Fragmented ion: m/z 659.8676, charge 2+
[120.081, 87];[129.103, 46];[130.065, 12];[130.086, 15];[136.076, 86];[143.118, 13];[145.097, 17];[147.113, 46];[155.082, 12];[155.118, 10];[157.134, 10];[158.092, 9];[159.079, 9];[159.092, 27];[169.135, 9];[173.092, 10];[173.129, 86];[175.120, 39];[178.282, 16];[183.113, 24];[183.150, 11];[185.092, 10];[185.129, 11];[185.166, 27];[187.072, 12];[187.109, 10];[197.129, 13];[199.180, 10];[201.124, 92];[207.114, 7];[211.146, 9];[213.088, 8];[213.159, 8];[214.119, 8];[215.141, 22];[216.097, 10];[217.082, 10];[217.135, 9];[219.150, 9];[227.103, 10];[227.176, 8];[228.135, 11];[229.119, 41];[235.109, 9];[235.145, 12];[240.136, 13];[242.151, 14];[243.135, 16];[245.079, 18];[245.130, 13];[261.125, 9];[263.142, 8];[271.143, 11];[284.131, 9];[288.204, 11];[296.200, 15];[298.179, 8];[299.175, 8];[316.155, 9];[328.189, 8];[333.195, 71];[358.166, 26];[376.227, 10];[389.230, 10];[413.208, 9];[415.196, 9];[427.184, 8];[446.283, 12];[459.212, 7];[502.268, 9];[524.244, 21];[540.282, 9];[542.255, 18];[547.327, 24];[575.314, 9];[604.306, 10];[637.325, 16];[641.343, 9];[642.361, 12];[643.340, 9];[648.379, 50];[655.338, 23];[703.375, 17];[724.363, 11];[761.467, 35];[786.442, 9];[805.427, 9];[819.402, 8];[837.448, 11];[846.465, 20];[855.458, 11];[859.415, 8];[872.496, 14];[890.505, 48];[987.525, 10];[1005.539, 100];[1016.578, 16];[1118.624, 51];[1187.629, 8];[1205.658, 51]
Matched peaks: 147.113 y1 +K, 333.195 y2 +W, 446.283 y3 +I, 547.327 y4 +T, 648.379 y5 +T, 761.467 y6 +L, 890.505 y7 +E, 1005.539 y8 +D, 1118.624 y9 +L, 1205.658 y10 +S, 201.124 b2 +LS, 129.103 y1-H2O, 130.086 y1-NH3, 872.496 y7-H2O, 987.525 y8-H2O, 1187.629 y10-H2O, 183.113 b2-H2O, 296.200 b3-H2O, 540.282 b5-H2O, 855.458 b8-H2O, 173.129 a2, 197.129 internal LT-H2O, 215.141 internal LT, 229.119 internal LD, 243.135 internal EL, 245.079 internal DE, 316.155 internal SLD, 358.166 internal LDE, 459.212 internal DELT, 159.092 imm. W
Candidates:
* LSLDELTTIWK (confidence 0.99)
PTMs: none
Chemical formula: C61H99N13O19
Calculated monoisotopic mass: 1317.7180 Da
Precursor error: +2.0 ppm
Share of listed intensity explained: 51%
Bonds covered: 10 of 10
Measured neutral mass: 1317.721 Da
Residues whose order the peaks leave open: none

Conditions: Proteins were subjected to digestion with trypsin. The mass spectrometer used for acquisition was Orbitrap Fusion Lumos.